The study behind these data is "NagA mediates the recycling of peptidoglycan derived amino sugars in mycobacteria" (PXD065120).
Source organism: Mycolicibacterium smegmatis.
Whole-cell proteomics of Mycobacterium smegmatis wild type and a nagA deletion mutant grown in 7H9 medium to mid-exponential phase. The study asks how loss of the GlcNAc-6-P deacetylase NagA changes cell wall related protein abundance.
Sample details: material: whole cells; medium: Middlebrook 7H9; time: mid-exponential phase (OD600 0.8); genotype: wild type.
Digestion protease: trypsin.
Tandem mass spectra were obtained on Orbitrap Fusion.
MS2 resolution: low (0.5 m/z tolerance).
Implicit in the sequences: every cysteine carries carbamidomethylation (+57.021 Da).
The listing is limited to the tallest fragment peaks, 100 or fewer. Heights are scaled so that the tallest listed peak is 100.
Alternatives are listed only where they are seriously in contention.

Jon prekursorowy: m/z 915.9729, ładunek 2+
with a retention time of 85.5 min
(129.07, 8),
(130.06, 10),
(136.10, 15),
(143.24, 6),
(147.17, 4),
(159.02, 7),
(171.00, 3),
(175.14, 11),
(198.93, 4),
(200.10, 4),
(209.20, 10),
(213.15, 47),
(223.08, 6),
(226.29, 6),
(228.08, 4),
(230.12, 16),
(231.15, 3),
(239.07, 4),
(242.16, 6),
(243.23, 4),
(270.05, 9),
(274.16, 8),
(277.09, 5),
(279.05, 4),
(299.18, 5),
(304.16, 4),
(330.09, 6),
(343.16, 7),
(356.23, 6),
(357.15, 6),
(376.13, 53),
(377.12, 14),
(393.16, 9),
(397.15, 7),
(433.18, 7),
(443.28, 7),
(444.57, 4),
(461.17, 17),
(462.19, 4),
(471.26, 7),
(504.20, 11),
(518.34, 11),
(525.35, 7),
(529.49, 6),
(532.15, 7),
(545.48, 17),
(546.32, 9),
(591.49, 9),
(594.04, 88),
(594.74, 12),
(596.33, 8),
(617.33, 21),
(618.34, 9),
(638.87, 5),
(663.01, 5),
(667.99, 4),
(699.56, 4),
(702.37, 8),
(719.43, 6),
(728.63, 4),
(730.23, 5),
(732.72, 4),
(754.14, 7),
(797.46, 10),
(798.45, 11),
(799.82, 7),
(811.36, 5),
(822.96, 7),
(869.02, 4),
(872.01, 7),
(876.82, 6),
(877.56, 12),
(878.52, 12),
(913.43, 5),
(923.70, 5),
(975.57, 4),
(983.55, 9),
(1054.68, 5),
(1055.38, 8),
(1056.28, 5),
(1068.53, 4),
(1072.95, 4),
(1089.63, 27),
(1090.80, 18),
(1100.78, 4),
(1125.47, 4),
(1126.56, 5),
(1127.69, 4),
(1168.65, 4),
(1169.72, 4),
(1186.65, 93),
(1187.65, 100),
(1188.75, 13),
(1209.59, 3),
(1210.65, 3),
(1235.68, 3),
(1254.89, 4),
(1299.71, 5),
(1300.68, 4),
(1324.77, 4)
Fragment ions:
1186.65 → y11
594.04 → y11++
1089.63 → y10
617.33 → a6
1090.80 → y10 M+1
545.48 → y10++
136.10 → imm(Y)
877.56 → y8
175.14 → y1
504.20 → a5
591.49 → y5
274.16 → y2
702.37 → y6-NH3
129.07 → a2
532.15 → b5
719.43 → y6
226.29 → a3
1299.71 → y12
975.57 → y9-NH3
1168.65 → y11-H2O
1300.68 → y12 M+1
Sequence: GVPDYLPPDSAQFVAVR [99%]
Elemental formula: C84H127N21O25
Calculated monoisotopic mass: 1829.9312 Da
Error: +0.0 ppm
Measured neutral mass: 1829.931 Da
Order not fixed by the main ion series: G1-Y5, P8-D9, S10-A11, F13-A15